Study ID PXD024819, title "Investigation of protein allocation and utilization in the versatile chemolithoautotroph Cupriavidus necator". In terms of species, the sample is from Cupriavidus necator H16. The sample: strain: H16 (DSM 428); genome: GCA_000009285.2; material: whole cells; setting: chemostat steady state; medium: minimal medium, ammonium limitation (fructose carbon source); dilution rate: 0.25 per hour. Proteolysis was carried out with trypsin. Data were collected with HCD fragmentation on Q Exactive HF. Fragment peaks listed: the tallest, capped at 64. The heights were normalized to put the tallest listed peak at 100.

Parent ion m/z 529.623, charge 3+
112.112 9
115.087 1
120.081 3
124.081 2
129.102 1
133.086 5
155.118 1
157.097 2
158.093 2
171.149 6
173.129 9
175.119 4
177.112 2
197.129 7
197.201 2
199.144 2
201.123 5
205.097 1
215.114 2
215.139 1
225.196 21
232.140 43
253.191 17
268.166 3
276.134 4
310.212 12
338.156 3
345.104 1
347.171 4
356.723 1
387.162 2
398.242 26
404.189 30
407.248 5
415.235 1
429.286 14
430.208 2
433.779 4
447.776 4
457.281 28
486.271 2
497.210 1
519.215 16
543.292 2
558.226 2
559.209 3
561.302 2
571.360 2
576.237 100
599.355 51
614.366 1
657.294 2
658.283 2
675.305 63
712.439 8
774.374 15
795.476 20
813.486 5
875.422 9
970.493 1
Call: [Delta:H(2)C(2)]-ILGFAALTVVGDGDGR
Probability correct: 0.90
Mods: an acetaldehyde adduct on the N-terminus
Theoretical neutral mass: 1585.8464 Da
Intensity explained: 89%
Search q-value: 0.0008
Source protein: Small ribosomal subunit protein uS5 (rpsE, Q0K636)
Protein positions: 36-51
Species: Cupriavidus necator
Fragment annotation: 175.12: y1, 232.14: y2, 347.17: y3, 404.19: y4, 519.22: y5, 576.24: y6, 675.31: y7, 338.16: y7^2, 774.37: y8, 875.42: y9, 253.19: b2, 310.21: b3, 457.28: b4, 599.36: b6, 712.44: b7, 813.49: b8, 158.09: y1-NH3, 215.11: y2-NH3, 387.16: y4-NH3, 558.23: y6-H2O, 559.21: y6-NH3, 657.29: y7-H2O, 658.28: y7-NH3, 970.49: y10-H2O, 795.48: b8-H2O, 112.11: a1, 225.20: a2, 429.29: a4, 571.36: a6, 129.10: int VG-CO, 157.10: int VG, 171.15: int VV-CO, 173.13: int TV-CO, 197.13: int LT-H2O, 199.14: int VV, 201.12: int TV, 205.10: int GF, 215.14: int LT, 276.13: int GFA, 345.10: int GDGD, 120.08: Imm-F